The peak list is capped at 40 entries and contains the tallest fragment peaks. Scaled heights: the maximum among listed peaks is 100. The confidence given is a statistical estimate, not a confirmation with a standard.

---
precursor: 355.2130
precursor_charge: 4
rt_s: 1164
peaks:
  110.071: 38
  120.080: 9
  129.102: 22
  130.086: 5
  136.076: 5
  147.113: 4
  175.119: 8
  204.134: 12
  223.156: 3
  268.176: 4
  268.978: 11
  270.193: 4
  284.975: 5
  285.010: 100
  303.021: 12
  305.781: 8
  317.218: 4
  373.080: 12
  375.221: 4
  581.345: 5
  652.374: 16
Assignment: KRLEAAPPTHIGK
Certainty: fairly confident
Modifications: none
Chemical formula: C63H108N20O17
Calculated mass: 1416.8201 Da
Bond coverage: 5 of 12
Protein: 26S proteasome regulatory subunit 4 homolog (BN1205_085800, B9Q1S5)
Protein positions: 24-36
Measured neutral mass: 1416.823 Da
Fragment annotation: 110.07: H immonium; 129.10: y1-H2O; 130.09: y1-NH3; 147.11: y1; 204.13: y2; 268.18: b2-NH3; 317.22: y3; 375.22: y7^2+; 581.35: b5-NH3; 652.37: y6

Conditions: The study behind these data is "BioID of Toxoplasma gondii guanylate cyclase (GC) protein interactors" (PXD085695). Derived from Toxoplasma gondii RH. Experimental condition: strain: RH; material: tachyzoites (purified from human foreskin fibroblasts); treatment: biotin 160 µM; time: 18 h; medium: D10 medium on human foreskin fibroblasts; extract: streptavidin pull-down of biotinylated proteins, on-bead trypsin digest. Enzyme used for proteolysis: trypsin. Note that the instrument was Q Exactive.